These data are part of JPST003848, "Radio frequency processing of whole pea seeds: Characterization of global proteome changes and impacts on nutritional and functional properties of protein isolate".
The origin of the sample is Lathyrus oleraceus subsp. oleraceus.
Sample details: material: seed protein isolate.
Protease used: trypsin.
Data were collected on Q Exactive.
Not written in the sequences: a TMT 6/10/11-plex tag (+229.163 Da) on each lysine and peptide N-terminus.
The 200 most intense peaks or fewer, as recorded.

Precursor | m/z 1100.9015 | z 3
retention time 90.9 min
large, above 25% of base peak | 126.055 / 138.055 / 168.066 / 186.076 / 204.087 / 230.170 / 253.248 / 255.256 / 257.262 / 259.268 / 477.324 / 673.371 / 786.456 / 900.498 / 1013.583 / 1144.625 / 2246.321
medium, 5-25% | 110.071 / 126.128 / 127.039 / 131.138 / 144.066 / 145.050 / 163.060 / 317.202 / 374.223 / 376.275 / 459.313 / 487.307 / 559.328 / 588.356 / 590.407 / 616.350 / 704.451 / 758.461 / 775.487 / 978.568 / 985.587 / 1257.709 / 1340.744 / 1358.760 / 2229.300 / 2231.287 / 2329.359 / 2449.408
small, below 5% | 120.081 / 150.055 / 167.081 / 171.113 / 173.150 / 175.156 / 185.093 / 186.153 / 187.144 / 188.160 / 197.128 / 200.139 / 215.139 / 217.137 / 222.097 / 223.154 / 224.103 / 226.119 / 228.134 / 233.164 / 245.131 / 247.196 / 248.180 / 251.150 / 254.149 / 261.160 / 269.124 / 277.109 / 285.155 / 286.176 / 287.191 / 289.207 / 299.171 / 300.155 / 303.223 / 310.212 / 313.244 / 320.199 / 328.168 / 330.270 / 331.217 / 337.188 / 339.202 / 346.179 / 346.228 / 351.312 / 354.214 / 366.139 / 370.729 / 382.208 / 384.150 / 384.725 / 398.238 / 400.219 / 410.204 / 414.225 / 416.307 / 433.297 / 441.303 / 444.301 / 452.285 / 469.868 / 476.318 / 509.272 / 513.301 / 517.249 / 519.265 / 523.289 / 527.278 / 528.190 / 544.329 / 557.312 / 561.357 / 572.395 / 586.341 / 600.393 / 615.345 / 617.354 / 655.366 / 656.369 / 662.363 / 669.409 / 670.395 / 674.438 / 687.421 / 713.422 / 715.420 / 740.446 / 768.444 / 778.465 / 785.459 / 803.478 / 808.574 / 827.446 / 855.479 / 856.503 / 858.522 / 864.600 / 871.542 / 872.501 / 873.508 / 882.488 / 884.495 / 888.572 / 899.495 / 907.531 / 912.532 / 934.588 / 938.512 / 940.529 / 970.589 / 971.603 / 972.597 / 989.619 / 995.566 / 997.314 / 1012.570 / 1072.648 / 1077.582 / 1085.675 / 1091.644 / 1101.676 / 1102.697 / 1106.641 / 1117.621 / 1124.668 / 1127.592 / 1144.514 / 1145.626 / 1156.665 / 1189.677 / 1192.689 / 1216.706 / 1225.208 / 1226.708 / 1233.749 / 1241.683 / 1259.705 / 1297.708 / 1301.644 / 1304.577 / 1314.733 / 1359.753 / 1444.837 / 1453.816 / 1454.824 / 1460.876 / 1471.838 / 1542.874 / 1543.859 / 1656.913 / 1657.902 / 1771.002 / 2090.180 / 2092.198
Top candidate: SGLEGLNLMLTLAN(+1054.37)ITK, very likely, 90%
Calculated mass: 3299.6822 Da; Precursor mass error: +0.1 ppm; Bonds covered: 16 of 16; From protein: p54 protein (p54, O49927); Precursor neutral mass: 3299.683 Da
Explained peaks: y1 (376.275), y2 (477.324), y3 (590.407), y4 (704.451), y5 (775.487), y6 (888.572), y7 (989.619), y8 (1102.697), b1 (317.202), b2 (374.223), b3 (487.307), b4 (616.350), b5 (673.371), b6 (786.456), b7 (900.498), b8 (1013.583), b9 (1144.625), b10 (1257.709), b11 (1358.760), b12 (1471.838), y3-H2O (572.395), y4-NH3 (687.421), y5-NH3 (758.461), y6-NH3 (871.542), y7-NH3 (972.597), y9-NH3 (1216.706), b8-H2O (995.566), b9-NH3 (1127.592), b11-H2O (1340.744), b12-H2O (1453.816), a1 (289.207), a3 (459.313), a4 (588.356), a7 (872.501), a8 (985.587), ox HexNAc fragment (138.055), ox HexNAc fragment (144.066), ox HexNAc-2H2O (168.066), ox HexNAc-H2O (186.076), ox HexNAc (204.087), ox HexHexNAc (366.139), Y0 (2246.321), Y1 (2449.408), int(GL) (171.113), int(LT-CO) (187.144), int(LT-H2O) (197.128), int(LN-CO) (200.139), int(LT) (215.139), int(LM-CO) (217.137), int(LN) (228.134), int(LM) (245.131), int(GLN) (285.155), int(TLA) (286.176), int(LAN) (299.171), int(GLE) (300.155), int(MLT-H2O) (328.168), int(MLT) (346.179), int(GLNL) (398.238), int(TLAN) (400.219), tag ion (230.170), reporter (126.128), reporter (131.138), b4 isotope (617.354), a7 isotope (873.508), b9 isotope (1145.626), b11 isotope (1359.753), b12-H2O isotope (1454.824)